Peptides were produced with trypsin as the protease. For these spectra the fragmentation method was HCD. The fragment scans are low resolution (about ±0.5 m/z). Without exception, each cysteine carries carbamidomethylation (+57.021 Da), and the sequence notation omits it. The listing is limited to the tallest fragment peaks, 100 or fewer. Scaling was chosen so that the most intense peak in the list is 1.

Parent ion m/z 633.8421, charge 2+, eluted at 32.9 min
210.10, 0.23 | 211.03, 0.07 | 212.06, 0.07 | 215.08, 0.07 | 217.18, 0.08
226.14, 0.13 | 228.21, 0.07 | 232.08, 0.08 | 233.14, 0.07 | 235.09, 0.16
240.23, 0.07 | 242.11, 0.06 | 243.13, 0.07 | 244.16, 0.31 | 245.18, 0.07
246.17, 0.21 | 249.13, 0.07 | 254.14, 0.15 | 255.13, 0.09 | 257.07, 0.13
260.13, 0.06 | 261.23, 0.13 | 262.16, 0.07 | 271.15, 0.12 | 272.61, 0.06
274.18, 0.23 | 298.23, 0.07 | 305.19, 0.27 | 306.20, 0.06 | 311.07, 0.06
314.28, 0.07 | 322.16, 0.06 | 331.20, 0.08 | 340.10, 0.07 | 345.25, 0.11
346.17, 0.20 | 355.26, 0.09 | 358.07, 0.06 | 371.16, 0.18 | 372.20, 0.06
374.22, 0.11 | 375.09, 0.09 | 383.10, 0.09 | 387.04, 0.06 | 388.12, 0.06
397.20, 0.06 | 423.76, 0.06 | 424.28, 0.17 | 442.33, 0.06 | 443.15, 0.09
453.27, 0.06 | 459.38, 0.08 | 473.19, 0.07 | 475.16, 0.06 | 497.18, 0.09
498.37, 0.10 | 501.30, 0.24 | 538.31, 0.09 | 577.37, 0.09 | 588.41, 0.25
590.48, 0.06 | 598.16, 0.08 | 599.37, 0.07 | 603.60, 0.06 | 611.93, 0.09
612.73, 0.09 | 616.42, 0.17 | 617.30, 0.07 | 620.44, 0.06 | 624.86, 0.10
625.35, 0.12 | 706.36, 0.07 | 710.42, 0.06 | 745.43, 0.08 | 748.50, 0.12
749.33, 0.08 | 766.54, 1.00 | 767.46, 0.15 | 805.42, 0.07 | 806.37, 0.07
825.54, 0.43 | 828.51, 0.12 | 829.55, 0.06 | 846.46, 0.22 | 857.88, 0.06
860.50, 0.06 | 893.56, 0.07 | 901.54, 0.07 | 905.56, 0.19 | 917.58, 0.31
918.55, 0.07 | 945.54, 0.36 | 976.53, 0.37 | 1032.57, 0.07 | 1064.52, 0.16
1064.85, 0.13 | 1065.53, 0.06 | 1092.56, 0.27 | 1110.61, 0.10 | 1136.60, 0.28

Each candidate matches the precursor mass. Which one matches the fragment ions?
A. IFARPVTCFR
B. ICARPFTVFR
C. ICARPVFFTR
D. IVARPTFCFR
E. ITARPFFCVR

It is B, ICARPFTVFR.

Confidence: very strong
Labelled peaks:
mz,ion
766.54,y6
976.53,y8-NH3
945.54,b8
917.58,a8
1136.60,y9-NH3
1092.56,b9
305.19,y2-NH3
501.30,b4
274.18,b2
846.46,b7
246.17,a2
905.56,y7-NH3
767.46,y6 isotope
828.51,b7-H2O
345.25,b3
624.86,precursor-H2O 2+
577.37,y9 2+
745.43,b6
322.16,y2